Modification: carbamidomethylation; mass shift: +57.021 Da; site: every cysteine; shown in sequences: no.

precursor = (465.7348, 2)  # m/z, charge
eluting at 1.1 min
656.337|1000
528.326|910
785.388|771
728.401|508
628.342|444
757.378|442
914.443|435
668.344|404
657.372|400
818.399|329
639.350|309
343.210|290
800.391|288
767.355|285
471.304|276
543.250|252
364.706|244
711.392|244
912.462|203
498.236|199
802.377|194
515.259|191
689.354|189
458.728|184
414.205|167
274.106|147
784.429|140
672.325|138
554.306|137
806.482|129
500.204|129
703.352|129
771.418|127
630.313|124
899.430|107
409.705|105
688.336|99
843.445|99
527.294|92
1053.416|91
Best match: SDAEGKPAR
Probability: 0.99
Monoisotopic mass: 929.4567 Da
Backbone bonds with an ion: 6 of 8
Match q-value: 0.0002
Protein: Transcription elongation factor A protein-like 5 (Tceal5, Q8CCT4)
Position in protein: 35-43
Residues whose order the peaks leave open: P7-R9
Annotation: y5 at 528.326; y7 at 728.401; y6 at 657.372; y6-H2O at 639.350; y3 at 343.210; y4 at 471.304; y7^2 at 364.706; y7-NH3 at 711.392; b3 at 274.106; y8 at 843.445

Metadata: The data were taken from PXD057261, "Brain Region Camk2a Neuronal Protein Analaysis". This sample is of Mus musculus origin. The sample: extract: BONCAT-labelled protein enrichment (DBCO beads). Proteins were cut into peptides with trypsin. Data acquired on timsTOF Pro.